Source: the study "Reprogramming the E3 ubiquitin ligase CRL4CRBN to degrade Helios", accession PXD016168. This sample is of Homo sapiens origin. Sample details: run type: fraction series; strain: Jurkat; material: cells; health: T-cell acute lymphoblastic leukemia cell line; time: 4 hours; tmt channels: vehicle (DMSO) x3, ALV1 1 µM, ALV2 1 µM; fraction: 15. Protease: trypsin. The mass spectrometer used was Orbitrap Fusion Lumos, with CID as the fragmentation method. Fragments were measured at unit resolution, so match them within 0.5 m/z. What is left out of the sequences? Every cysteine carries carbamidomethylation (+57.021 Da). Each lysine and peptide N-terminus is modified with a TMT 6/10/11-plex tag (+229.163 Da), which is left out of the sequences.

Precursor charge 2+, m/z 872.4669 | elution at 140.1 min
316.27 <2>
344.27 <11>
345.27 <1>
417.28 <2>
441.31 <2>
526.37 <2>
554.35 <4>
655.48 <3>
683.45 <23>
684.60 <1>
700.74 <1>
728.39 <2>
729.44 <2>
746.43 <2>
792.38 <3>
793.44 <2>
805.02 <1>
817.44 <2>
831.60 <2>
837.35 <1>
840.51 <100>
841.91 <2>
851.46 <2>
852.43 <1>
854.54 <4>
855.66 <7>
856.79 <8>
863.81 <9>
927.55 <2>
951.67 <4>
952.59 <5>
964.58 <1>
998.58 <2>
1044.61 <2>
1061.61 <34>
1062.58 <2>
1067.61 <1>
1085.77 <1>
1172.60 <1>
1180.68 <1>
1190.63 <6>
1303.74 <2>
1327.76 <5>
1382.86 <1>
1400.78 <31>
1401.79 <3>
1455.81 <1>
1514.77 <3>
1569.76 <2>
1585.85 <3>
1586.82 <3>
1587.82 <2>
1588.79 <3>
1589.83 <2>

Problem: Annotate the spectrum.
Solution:
316.27  a1
344.27  b1
417.28  y3
441.31  b2
526.37  a3
554.35  b3
655.48  a4
683.45  b4
684.60  b4 isotope
728.39  y6-H2O
746.43  y6
863.81  precursor-H2O 2+
927.55  b6
998.58  b7
1061.61  y9
1062.58  y9 isotope
1067.61  b8-H2O
1172.60  y10-H2O
1180.68  b9-H2O
1190.63  y10
1327.76  b10
1400.78  y12
1401.79  y12 isotope
1455.81  b11

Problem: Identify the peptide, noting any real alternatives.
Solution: NPLEPFASLEQNR, 99%

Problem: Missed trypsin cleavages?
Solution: It has none.